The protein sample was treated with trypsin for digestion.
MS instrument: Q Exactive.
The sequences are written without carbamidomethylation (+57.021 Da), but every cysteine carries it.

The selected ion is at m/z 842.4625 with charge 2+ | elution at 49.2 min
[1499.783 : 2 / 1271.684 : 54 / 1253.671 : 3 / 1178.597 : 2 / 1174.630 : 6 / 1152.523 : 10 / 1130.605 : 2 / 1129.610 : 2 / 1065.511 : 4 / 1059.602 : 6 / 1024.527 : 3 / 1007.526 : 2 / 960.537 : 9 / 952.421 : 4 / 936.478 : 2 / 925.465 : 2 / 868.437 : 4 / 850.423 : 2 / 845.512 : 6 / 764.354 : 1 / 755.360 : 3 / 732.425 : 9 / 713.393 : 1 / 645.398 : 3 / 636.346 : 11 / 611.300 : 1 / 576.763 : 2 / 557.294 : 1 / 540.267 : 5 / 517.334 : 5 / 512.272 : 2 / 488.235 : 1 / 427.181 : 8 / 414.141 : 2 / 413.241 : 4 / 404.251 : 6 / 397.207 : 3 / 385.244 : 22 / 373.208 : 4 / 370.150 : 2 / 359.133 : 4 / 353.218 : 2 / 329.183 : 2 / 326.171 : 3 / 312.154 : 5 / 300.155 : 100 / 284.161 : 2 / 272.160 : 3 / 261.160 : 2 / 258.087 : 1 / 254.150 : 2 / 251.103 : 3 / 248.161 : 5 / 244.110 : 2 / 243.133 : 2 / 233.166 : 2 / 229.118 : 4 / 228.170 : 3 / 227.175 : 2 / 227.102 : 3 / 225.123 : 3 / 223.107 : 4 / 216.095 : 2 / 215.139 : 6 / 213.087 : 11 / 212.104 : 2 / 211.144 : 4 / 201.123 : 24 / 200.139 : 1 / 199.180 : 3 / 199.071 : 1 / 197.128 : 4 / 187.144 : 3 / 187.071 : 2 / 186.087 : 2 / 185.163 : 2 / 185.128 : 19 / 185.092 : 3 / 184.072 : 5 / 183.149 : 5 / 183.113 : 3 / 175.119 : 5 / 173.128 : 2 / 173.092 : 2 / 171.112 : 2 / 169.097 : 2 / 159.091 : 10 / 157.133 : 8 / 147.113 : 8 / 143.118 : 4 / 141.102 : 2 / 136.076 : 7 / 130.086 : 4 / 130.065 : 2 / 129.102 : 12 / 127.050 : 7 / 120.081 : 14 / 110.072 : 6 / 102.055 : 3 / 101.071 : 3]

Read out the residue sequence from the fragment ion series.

In neutral form, the 2+ precursor at m/z 842.4625 has a mass of 1682.910 Da.

y ladder from the C-terminus, baseline water + proton = 19.018:
y1 147.113: +128.095 = K
y2 248.161: +101.048 = T
y 404.251: +156.090 = a gap (could be R, or G + V, in either order)
y 517.334: +113.083 = L/I
y 645.398: +128.064 = Q
y 732.425: +87.027 = S
y 845.512: +113.087 = L/I
y 960.537: +115.025 = D
y 1059.602: +99.065 = V
y 1174.630: +115.028 = D
y 1271.684: +97.054 = P
y 1499.783: +228.099 = a gap (could be D + L/I, or E + V, or M + P, or N + N, in either order)
Last y ion to whole peptide (MH+): 184.13 = a gap (could be A + L/I, in either order)

The b ladder begins at 1.007 (a proton) and is read from the N-terminus:
b2 185.128: +184.121 = a gap (could be A + L/I, in either order)
b3 300.155: +115.027 = D
b4 413.241: +113.086 = L/I

These steps get as far as [184.121 Da]DLPDVDLSQL[156.090 Da]TK, leaving the gaps open. Mass does not tell L from I, so L stands for either.

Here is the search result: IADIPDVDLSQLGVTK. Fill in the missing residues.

- IA: calculated 184.121, observed 184.121
- GV: calculated 156.090, observed 156.090
Peptide mass: 1682.909 Da (calculated).

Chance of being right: 99%
What each peak is:
y1: 147.113
y2: 248.161
y4: 404.251
y5: 517.334
y6: 645.398
y7: 732.425
y8: 845.512
y9: 960.537
y10: 1059.602
y11: 1174.630
y12: 1271.684
y12^2: 636.346
y14: 1499.783
b2: 185.128
b3: 300.155
b4: 413.241
y1-H2O: 129.102
y1-NH3: 130.086
y12-H2O: 1253.671
a2: 157.133
a3: 272.160
a4: 385.244
int LG-CO: 143.118
int LG: 171.112
int LS-CO: 173.128
int LS-H2O: 183.113
int IP-CO: 183.149
int PD-CO: 185.092
int AD: 187.071
int LS: 201.123
int IP: 211.144
int PD: 213.087
int DI: 229.118
int PDV: 312.154
int DIP: 326.171
int LSQ: 329.183
int ADIP: 397.207
int PDVD: 427.181
int PDVDL: 540.267
immonium Q: 101.071